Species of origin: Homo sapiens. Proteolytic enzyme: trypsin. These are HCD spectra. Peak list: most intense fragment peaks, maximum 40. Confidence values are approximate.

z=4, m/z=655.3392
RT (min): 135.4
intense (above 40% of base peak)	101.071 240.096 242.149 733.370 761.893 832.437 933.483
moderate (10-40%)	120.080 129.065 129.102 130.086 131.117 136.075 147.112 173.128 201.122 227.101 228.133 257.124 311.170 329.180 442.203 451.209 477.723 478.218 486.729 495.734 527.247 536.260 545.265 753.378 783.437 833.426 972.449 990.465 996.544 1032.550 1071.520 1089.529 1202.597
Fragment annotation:
- 101.07: imm(Q)
- 120.08: imm(F)
- 129.10: y1-18
- 130.09: y1-17
- 147.11: y1
- 173.13: int(VT-28)
- 201.12: int(VT)
- 228.13: int(QV)
- 240.10: b2-18
- 242.15: int(LQ)
- 257.12: int(QQ)
- 311.17: int(QVT-18)
- 329.18: int(QVT)
- 451.21: b7-18^2
- 486.73: b8-18^2
- 495.73: b8^2
- 536.26: b9-18^2
- 545.27: b9^2
- 733.37: y6
- 832.44: y7
- 933.48: y8
- 972.45: b8-18
- 990.47: b8
- 1032.55: y9
- 1071.52: b9-18
- 1089.53: b9
- 1202.60: b10
Candidate peptides:
#1 EQFERQTAVLQQQVTVNTEELK 90%
Mass error: -2.7 ppm | Share of listed intensity explained: 72% | Backbone bonds with an ion: 8 of 21 | Organism: Homo sapiens | Observed mass: 2617.328 Da | Order taken from the database: E1-A8, N17-L21